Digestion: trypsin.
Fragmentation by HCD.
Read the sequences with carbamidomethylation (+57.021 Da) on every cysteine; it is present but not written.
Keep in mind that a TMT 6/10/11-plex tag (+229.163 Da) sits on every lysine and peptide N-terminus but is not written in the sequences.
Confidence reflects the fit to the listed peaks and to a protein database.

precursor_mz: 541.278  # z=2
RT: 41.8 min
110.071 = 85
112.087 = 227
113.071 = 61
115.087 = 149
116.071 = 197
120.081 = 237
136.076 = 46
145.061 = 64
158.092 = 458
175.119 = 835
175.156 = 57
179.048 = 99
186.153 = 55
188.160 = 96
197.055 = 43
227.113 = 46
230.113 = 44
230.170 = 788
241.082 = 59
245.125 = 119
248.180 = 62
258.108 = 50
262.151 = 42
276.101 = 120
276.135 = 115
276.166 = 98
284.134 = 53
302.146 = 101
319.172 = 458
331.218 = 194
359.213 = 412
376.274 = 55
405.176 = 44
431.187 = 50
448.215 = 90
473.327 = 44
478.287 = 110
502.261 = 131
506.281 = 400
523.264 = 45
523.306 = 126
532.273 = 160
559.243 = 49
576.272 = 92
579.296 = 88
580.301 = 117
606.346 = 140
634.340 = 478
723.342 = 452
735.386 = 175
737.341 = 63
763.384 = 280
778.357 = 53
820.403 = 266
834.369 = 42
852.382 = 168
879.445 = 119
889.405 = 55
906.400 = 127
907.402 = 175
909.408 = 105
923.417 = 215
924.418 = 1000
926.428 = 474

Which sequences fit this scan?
{"EFQEGSR": "99%"}

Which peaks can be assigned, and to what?
175.12	y1
262.15	y2
319.17	y3
448.22	y4
576.27	y5
723.34	y6
359.21	b1
506.28	b2
634.34	b3
763.38	b4
820.40	b5
158.09	y1-17
245.13	y2-17
302.15	y3-17
431.19	y4-17
559.24	y5-17
331.22	a1
478.29	a2
606.35	a3
735.39	a4
532.27	precursor-18^2
145.06	int GS
230.11	int QE-28
258.11	int QE
276.14	int FQ
405.18	int FQE
112.09	Imm-R-17
120.08	Imm-F
230.17	cleaved tag